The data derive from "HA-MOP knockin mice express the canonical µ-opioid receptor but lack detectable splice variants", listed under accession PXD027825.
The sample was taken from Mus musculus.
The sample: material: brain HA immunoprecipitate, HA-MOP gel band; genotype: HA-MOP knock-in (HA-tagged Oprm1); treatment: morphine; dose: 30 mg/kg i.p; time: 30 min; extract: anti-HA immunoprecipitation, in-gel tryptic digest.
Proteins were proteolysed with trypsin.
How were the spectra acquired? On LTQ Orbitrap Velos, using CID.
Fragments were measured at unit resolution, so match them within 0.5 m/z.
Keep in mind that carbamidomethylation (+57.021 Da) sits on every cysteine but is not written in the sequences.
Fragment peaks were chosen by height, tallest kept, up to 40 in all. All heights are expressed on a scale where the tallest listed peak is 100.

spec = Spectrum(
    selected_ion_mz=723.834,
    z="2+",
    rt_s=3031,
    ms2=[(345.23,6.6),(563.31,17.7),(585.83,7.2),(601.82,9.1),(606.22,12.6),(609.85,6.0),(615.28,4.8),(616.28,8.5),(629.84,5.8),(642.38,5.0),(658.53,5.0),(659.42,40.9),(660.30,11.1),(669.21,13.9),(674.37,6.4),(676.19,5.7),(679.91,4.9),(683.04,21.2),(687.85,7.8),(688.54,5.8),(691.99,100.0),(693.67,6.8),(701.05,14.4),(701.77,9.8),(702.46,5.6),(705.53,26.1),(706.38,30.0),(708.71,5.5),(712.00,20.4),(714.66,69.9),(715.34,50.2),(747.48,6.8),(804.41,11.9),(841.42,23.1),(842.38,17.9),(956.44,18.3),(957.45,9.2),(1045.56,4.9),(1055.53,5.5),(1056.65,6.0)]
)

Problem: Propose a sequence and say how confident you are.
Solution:
- M[Oxidation]PM[Oxidation]VDPEAQAPTK - 0.99

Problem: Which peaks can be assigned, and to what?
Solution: y3 (345.23), y6 (615.28), y8 (841.42), y9 (956.44), y10 (1055.53), y11²⁺ (601.82), b5 (606.22), a7 (804.41), precursor-H2O²⁺ (714.66), y9 13C (957.45)

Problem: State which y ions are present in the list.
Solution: y3, y6, y8, y9, y10 and y11.

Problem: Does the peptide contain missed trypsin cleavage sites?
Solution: None present.

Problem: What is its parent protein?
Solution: Muscarinic acetylcholine receptor M1 (Chrm1, P12657), residues 304 to 316.

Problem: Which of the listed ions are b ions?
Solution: b5.